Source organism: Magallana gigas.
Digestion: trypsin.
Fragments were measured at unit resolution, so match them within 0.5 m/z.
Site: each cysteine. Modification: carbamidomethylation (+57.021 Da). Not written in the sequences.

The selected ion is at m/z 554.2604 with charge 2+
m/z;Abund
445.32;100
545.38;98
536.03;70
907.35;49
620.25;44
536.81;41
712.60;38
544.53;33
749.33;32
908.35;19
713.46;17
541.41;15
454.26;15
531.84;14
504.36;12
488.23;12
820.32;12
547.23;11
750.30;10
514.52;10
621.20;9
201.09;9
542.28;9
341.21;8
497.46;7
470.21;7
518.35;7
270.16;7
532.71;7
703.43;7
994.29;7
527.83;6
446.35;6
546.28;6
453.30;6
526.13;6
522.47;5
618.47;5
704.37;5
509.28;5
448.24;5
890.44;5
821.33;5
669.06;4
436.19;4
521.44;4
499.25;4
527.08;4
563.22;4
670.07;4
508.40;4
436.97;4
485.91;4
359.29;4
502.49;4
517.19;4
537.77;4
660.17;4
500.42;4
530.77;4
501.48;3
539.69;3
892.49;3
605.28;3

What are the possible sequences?
  LSSAEGDETAK: 0.99

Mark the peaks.
m/z 201.09: b2
m/z 270.16: b3-H2O
m/z 341.21: b4-H2O
m/z 359.29: b4
m/z 445.32: y9-H2O^2
m/z 448.24: y4
m/z 454.26: y9^2
m/z 470.21: b5-H2O
m/z 488.23: b5
m/z 517.19: a6
m/z 545.38: precursor-H2O^2
m/z 563.22: y5
m/z 620.25: y6
m/z 621.20: y6 M+1
m/z 660.17: b7
m/z 749.33: y7
m/z 750.30: y7 M+1
m/z 820.32: y8
m/z 821.33: y8 M+1
m/z 907.35: y9
m/z 908.35: y9 M+1

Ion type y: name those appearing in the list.
y4, y5, y6, y7, y8 and y9.

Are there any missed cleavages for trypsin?
No site was missed.